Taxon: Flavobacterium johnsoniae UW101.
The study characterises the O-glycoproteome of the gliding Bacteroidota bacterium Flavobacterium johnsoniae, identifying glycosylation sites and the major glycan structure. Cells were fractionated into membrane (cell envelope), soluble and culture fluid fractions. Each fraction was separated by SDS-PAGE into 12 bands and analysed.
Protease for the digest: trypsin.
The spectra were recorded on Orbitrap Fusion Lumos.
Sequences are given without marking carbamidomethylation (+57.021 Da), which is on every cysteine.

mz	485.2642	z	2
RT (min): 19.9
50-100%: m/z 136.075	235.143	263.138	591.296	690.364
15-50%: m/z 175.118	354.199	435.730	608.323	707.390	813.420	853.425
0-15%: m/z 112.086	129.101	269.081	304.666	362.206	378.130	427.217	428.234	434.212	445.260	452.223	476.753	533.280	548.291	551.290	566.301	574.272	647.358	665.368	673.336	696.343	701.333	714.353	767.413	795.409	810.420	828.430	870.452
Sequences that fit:
#1 VYVYNRR, 0.98
Molecular formula: C44H68N14O11
Intensity explained: 83%
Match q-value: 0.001
From protein: Ribonuclease R (rnr, A5FL71)
Protein positions: 123-129
Order taken from the database: N5-R6
Peak assignments: {"175.118": "y1", "445.260": "y3", "608.323": "y4", "304.666": "y4(2+)", "707.390": "y5", "354.199": "y5(2+)", "870.452": "y6", "435.730": "y6(2+)", "263.138": "b2", "362.206": "b3", "795.409": "b6", "428.234": "y3-17", "591.296": "y4-17", "690.364": "y5-17", "853.425": "y6-17", "427.217": "y6-17(2+)", "235.143": "a2", "767.413": "a6", "476.753": "p-17(2+)", "434.212": "int YNR", "533.280": "int VYNR", "112.086": "Imm-R-17", "136.075": "Imm-Y"}